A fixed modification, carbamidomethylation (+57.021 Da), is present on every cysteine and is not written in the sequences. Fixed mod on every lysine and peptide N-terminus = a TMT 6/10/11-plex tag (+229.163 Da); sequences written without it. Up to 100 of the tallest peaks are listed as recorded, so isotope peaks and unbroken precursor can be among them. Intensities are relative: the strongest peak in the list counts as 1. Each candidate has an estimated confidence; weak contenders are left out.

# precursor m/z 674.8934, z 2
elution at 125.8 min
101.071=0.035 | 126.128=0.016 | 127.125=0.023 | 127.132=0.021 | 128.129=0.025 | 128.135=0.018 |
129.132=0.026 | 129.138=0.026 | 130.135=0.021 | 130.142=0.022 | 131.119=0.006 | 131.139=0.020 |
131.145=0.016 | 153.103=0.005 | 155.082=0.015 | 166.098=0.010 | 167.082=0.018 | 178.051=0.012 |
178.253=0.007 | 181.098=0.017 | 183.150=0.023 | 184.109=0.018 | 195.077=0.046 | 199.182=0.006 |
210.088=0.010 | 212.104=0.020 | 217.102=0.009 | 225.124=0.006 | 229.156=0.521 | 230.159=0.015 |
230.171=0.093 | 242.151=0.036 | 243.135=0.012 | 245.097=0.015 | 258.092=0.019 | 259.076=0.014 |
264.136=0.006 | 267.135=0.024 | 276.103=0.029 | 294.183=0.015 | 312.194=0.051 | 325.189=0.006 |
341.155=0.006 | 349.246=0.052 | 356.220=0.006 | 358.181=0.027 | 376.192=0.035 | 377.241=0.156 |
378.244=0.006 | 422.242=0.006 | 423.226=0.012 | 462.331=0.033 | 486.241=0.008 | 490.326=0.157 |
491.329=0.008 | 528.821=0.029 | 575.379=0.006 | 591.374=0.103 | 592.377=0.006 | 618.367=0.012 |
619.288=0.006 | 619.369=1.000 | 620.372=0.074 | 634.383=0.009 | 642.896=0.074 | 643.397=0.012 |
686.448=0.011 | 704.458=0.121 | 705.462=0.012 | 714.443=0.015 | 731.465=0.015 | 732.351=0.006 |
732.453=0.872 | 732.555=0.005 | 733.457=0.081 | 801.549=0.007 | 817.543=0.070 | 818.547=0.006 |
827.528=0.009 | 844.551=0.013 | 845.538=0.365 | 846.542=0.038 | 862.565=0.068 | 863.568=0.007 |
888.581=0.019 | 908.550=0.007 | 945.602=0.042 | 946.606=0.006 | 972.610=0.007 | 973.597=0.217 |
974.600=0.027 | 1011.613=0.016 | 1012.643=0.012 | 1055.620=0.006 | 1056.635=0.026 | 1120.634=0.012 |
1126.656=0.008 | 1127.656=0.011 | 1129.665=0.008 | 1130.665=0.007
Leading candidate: FLEIIQM(+15.99)PL (prob. 99%)
Modifications: oxidation on M7; Molecular formula: C61[13C]4H106N11[15N]O16S; Monoisotopic mass: 1347.7675 Da; Explained intensity: 89%; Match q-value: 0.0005; From protein: Peptidoglycan-binding LysM (Dhaf_2273, B8FSU3); Observed mass: 1347.772 Da; Cleavage: one end was not made by the enzyme; Order taken from the database: P8-L9
Fragment assignments: imm. Q (101.071), reporter (126.128), reporter (127.125), reporter (127.132), reporter (128.129), reporter (128.135), reporter (129.132), reporter (129.138), reporter (130.135), reporter (130.142), reporter (131.139), reporter (131.145), int. M(+15.99)P-CO (217.102), int. LE-H2O (225.124), y2 (229.156), y2+i (230.159), intact tag (230.171), int. IQ (242.151), int. LE (243.135), int. M(+15.99)P (245.097), int. QM(+15.99) (276.103), y3-CH4SO (312.194), a1 (349.246), int. LEI (356.220), y3-H2O (358.181), y3 (376.192), b1 (377.241), b1+i (378.244), a2 (462.331), y4-H2O (486.241), b2 (490.326), b2+i (491.329), a3 (591.374), a3+i (592.377), b3 (619.369), b3+i (620.372), parent-CH4SO(2+) (642.896), parent-CH4SO(2+)+i (643.397), a4 (704.458), a4+i (705.462), b4-H2O (714.443), b4 (732.453), b4+i (733.457), a5 (817.543), a5+i (818.547), b5-H2O (827.528), b5 (845.538), b5+i (846.542), y8-CH4SO (908.550), a6 (945.602), a6+i (946.606), b6 (973.597), b6+i (974.600), b7-CH4SO (1056.635), b7 (1120.634)

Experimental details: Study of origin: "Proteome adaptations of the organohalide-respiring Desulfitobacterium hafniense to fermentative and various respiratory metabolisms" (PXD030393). The sample under study is from Desulfitobacterium hafniense DCB-2. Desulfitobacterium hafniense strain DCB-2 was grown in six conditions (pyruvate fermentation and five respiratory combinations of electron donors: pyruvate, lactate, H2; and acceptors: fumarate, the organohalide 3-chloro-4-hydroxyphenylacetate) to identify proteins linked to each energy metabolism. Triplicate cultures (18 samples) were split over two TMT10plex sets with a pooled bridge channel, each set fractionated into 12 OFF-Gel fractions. Proteins were cut into peptides with trypsin. Instrument: Orbitrap Fusion Lumos (fragmentation by HCD).